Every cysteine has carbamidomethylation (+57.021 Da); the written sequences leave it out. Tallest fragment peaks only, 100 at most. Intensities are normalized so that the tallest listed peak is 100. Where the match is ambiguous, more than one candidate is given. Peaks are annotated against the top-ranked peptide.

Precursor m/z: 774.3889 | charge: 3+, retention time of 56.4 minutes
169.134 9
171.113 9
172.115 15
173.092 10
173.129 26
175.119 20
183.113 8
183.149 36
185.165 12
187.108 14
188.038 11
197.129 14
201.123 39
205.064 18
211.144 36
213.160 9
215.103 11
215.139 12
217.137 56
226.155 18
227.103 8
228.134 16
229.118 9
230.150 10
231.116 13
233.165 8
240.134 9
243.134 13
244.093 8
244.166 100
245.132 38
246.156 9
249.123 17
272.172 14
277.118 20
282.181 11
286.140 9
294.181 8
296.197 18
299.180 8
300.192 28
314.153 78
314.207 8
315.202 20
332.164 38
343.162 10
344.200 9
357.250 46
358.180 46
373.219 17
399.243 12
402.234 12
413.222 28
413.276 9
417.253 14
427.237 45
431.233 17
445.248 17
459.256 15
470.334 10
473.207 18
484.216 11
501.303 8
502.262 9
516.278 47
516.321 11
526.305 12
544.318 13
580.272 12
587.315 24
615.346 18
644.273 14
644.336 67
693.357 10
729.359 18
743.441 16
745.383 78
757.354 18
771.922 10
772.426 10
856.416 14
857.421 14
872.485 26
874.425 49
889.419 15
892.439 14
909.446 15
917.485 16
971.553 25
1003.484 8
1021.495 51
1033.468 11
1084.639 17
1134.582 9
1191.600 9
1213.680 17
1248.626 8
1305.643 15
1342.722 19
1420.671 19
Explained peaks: y2 +PK (244.166), y3 +A (315.202), y4 +S (402.234), y5 +G (459.256), y6 +G (516.278), y7 +A (587.315), y8 +G (644.336), y9 +T (745.383), y10 +E (874.425), y11 +F (1021.495), y12 +L (1134.582), y13 +G (1191.600), y14 +G (1248.626), y15 +G (1305.643), y16 +N(deam) (1420.671), y19++ +PLM(ox) (889.419), b2 +ML (245.132), b3 +S (332.164), b4 +I (445.248), b5 +V (544.318), y2-H2O (226.155), y10-H2O (856.416), y11-H2O (1003.484), y19-CH4SO++ (857.421), b3-H2O (314.153), b4-H2O (427.237), b5-H2O (526.305), a2 (217.137), a4 (417.253), a5 (516.321), int VP-CO (169.134), int GL (171.113), int LS-CO (173.129), int LS-H2O (183.113), int PL-CO (183.149), int IV-CO (185.165), int VP (197.129), int LS (201.123), int PL (211.144), int IV (213.160), int GGL (228.134), int FE-CO (249.123), int FE (277.118), int SIV-H2O (282.181), int LSI-H2O (296.197), int SIV (300.192), int LSI (314.207), int PLM(ox) (358.180), int LSIV (413.276), int PLM(ox)N(deam) (473.207)
Candidate peptides:
1. MLSIVPLM(ox)N(deam)GGGLFETGAGGSAPK 0.98
PTMs: oxidation on M8 and deamidation on N9; Elemental formula: C101H165N25O33S2; Theoretical neutral mass: 2320.1443 Da; Precursor mass error: +0.2 ppm; Share of listed intensity explained: 65%; Organism: Aliivibrio salmonicida; Neutral mass: 2320.145 Da

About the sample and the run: The sample comes from Aliivibrio salmonicida LFI1238. The sample: strain: LFI1238; medium: minimal medium with 1% beta-chitin as sole carbon source; time: mid-exponential phase. Protease used: trypsin. The instrument in this experiment was Q Exactive; ions were fragmented by HCD.